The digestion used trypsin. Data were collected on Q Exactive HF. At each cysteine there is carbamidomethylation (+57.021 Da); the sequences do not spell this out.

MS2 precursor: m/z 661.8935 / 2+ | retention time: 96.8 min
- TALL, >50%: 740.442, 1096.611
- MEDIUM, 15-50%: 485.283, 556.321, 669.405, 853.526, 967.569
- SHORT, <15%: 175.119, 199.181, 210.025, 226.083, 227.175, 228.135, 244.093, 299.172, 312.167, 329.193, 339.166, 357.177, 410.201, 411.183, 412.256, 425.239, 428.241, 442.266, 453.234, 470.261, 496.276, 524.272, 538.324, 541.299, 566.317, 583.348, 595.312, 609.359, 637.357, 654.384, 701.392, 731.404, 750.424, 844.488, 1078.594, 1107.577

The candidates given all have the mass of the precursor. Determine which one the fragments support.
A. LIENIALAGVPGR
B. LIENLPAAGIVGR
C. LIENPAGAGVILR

Answer: A

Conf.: 0.99
Ions assigned: y8 (740.44) | y11 (1096.61) | y10 (967.57) | y7 (669.41) | y6 (556.32) | y9 (853.53) | y5 (485.28) | y3 (329.19) | y11-H2O (1078.59) | y3-NH3 (312.17) | a2 (199.18) | b4 (470.26) | internal-IEN (357.18) | b2 (227.18) | b5 (583.35) | internal-EN (244.09) | b6-NH3 (637.36) | b4-NH3 (453.23) | internal-IEN-H2O (339.17) | b5-NH3 (566.32) | b6 (654.38) | a4 (442.27) | y1 (175.12) | internal-NIAL (412.26) | internal-NIA (299.17) | internal-NI (228.14) | internal-EN-H2O (226.08)